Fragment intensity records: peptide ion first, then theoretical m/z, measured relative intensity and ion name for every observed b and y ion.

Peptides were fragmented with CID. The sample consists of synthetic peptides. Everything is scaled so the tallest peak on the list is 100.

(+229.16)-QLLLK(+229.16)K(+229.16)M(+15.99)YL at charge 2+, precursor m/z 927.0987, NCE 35
706.502/100.0 b6²⁺
780.020/55.0 b7²⁺
748.488/49.0 y8²⁺
584.397/37.0 b3
861.551/37.0 b8²⁺
1054.739/35.0 b5
697.481/32.0 b4
471.313/29.0 b2
1156.716/22.0 y5
358.229/21.0 b1
799.459/19.0 y4
1269.801/18.0 y6
1382.885/12.0 y7
1495.969/10.0 y8
527.873/3.0 b5²⁺
578.862/3.0 y5²⁺
635.404/3.0 y6²⁺
691.946/3.0 y7²⁺
1411.997/2.0 b6
1559.032/1.0 b7

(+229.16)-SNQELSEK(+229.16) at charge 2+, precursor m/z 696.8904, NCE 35
688.346/100.0 b4
592.350/45.0 y3
376.276/42.3 y1
1017.505/32.0 b7
705.434/30.6 y4
801.430/28.8 b5
834.477/22.1 y5
559.304/20.3 b3
505.318/18.0 y2
538.793/16.2 y7²⁺
1076.578/15.3 y7
888.462/14.0 b6
431.245/12.2 b2
317.202/10.4 b1
962.536/9.9 y6
417.742/0.9 y5²⁺

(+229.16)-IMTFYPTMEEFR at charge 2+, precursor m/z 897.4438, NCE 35
1451.633/100.0 y11
885.474/90.0 b5
909.413/72.0 y7
1320.593/64.0 y10
722.411/62.0 b4
1072.477/58.0 y8
343.254/56.0 b1
1472.700/51.0 b10
575.342/44.0 b3
322.187/41.0 y2
1219.545/41.0 y9
474.295/40.0 b2
1343.658/23.0 b9
451.230/19.0 y3
1619.769/13.0 b11
1083.575/10.0 b7
812.361/9.0 y6
1214.615/9.0 b8
711.313/8.0 y5
982.527/5.0 b6
580.273/4.0 y4
660.800/3.0 y10²⁺
726.320/2.0 y11²⁺
536.742/1.0 y8²⁺

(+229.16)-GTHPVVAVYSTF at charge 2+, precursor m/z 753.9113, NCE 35
446.266/100.0 b7²⁺
577.332/86.0 b9²⁺
495.800/85.0 b8²⁺
410.748/49.0 b6²⁺
990.593/43.0 b8
525.298/35.0 b3
721.419/32.0 b5
620.848/30.0 b10²⁺
820.488/28.0 b6
891.525/24.0 b7
622.351/9.0 b4
1153.657/8.0 b9
517.229/7.0 y4
982.524/7.0 y9
671.372/5.0 b11²⁺
616.298/4.0 y5
687.335/4.0 y6
267.134/3.0 y2
388.239/3.0 b2
786.403/3.0 y7
354.166/2.0 y3
1240.689/2.0 b10

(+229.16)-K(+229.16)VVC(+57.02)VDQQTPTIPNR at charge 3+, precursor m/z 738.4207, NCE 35
580.349/100.0 b6²⁺
697.399/59.0 y6
708.408/50.0 b8²⁺
758.932/50.0 b9²⁺
386.215/38.0 y3
644.378/32.0 b7²⁺
798.447/28.0 y7
1054.564/27.0 y9
914.524/23.0 b12²⁺
473.301/19.0 b4²⁺
393.286/15.0 b3²⁺
522.836/15.0 b5²⁺
857.982/13.0 b11²⁺
926.505/10.0 y8
1169.591/9.0 y10
499.299/7.0 y4
686.497/7.0 b2
1020.072/7.0 b14²⁺
343.752/6.0 b2²⁺
1159.691/6.0 b6
587.428/5.0 b1
600.346/5.0 y5
785.565/5.0 b3
714.849/4.0 y12²⁺
1044.664/4.0 b5
1516.856/4.0 b9
294.218/3.0 b1²⁺
349.203/3.0 y6²⁺
1287.750/3.0 b7
1428.690/3.0 y12
945.596/2.0 b4
1268.659/2.0 y11
1415.808/2.0 b8
399.727/1.0 y7²⁺
634.833/1.0 y11²⁺

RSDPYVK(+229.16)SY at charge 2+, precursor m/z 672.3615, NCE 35
985.556/100.0 y6
359.167/58.0 b3
581.825/20.0 b8²⁺
359.680/7.0 b6²⁺
538.309/7.0 b7²⁺
619.283/6.0 b5
626.371/6.0 y3
1187.615/5.0 y8
594.311/4.0 y8²⁺
310.145/3.0 b5²⁺
244.140/2.0 b2
444.755/2.0 y5²⁺
493.281/2.0 y6²⁺
550.795/2.0 y7²⁺
718.352/2.0 b6
725.440/2.0 y4
1100.583/1.0 y7

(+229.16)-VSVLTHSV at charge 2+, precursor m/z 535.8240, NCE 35
477.285/100.0 b7²⁺
433.768/50.0 b6²⁺
729.471/42.0 b5
628.423/16.0 b4
342.177/10.0 y3
443.225/6.0 y4
866.530/5.0 b6
515.339/4.0 b3
742.409/3.0 y7
205.118/2.0 y2
329.239/2.0 b1
416.271/2.0 b2
556.309/2.0 y5

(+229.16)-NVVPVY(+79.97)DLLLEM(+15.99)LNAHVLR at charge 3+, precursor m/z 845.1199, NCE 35
542.350/100.0 b3
1098.572/71.0 y9
1096.528/47.0 b7
606.332/41.0 y10²⁺
662.874/39.0 y11²⁺
709.410/39.0 y6
1211.656/35.0 y10
524.330/34.0 y4
1324.741/31.0 y11
822.494/28.0 y7
443.282/27.0 b2
595.367/24.0 y5
549.790/20.0 y9²⁺
719.416/18.0 y12²⁺
969.530/16.0 y8
1209.612/16.0 b8
1322.696/16.0 b9
387.271/15.0 y3
738.471/14.0 b5
288.203/12.0 y2
1437.825/12.0 y12
344.213/11.0 b1
485.269/9.0 y8²⁺
1095.573/6.0 y18²⁺
776.929/5.0 y13²⁺
981.501/5.0 b6
996.505/5.0 y16²⁺
1123.578/5.0 b17²⁺
1435.780/5.0 b10
1074.044/3.0 b16²⁺
639.403/2.0 b4
898.444/2.0 y14²⁺
1564.823/2.0 b11
411.751/1.0 y7²⁺
947.978/1.0 y15²⁺
1046.039/1.0 y17²⁺
1180.120/1.0 b18²⁺

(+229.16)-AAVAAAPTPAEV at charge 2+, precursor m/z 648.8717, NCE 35
684.356/100.0 y7
613.319/80.0 y6
882.525/64.0 b8
415.219/38.0 y4
542.350/14.0 b4
1050.615/7.0 b10
471.313/5.0 b3
516.266/4.0 y5
826.430/4.0 y9
755.393/3.0 y8
247.129/2.0 y2
781.477/1.0 b7

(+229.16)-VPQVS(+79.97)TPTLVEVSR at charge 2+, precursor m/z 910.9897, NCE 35
1395.688/100.0 y12
329.239/90.0 b1
1492.741/78.0 y13
1001.563/68.0 y9
698.348/52.0 y12²⁺
746.874/50.0 y13²⁺
900.515/36.0 y8
653.418/27.0 b4
803.462/27.0 y7
554.350/20.0 b3
490.262/19.0 y4
820.417/18.0 b5
1168.561/17.0 y10
589.330/16.0 y5
702.414/15.0 y6
361.219/13.0 y3
1018.517/13.0 b7
1267.629/12.0 y11
1646.860/12.0 b13
1331.717/11.0 b10
634.318/10.0 y11²⁺
501.285/8.0 y9²⁺
1119.565/8.0 b8
1232.649/8.0 b9
1460.760/8.0 b11
584.784/7.0 y10²⁺
921.464/6.0 b6
402.235/5.0 y7²⁺
426.291/4.0 b2
262.151/2.0 y2
1559.828/2.0 b12

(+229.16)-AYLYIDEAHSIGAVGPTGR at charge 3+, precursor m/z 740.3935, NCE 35
714.389/100.0 y8
914.505/82.3 y10
696.854/78.5 b10²⁺
827.473/62.0 y9
653.337/53.2 b9²⁺
1168.609/48.1 b8
968.529/39.2 b6
866.959/38.0 b14²⁺
487.262/34.2 y5
817.425/34.2 b13²⁺
657.368/31.6 y7
781.906/27.9 b12²⁺
577.355/26.6 b3
683.839/26.6 y14²⁺
853.502/26.6 b5
1097.572/25.3 b7
586.331/21.5 y6
895.470/20.3 b15²⁺
943.996/20.3 b16²⁺
526.286/16.5 y11²⁺
626.326/16.5 y13²⁺
561.804/13.9 y12²⁺
1023.031/13.9 b18²⁺
1051.564/13.9 y11
430.241/10.1 y4
464.271/10.1 b2
753.396/10.1 b11²⁺
959.987/10.1 y18²⁺
994.520/10.1 b17²⁺
457.756/7.6 y10²⁺
301.207/6.3 b1
414.240/6.3 y9²⁺
878.455/5.1 y17²⁺
1122.601/5.1 y12
1305.668/3.8 b9
329.188/2.5 y7²⁺
1251.644/2.5 y13
244.135/1.3 y5²⁺
293.669/1.3 y6²⁺
821.913/1.3 y16²⁺
1366.671/1.3 y14

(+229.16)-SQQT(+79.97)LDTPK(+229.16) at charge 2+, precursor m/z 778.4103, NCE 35
574.376/100.0 y3
982.444/81.0 b6
473.328/48.0 y2
802.487/43.0 y5
376.276/35.0 y1
983.501/28.0 y6
689.403/22.0 y4
556.284/14.0 y7²⁺
573.319/13.0 b3
1083.492/9.0 b7
867.417/6.0 b5
445.261/5.0 b2
754.333/5.0 b4
401.747/2.0 y5²⁺
1180.545/2.0 b8
317.202/1.0 b1
620.313/1.0 y8²⁺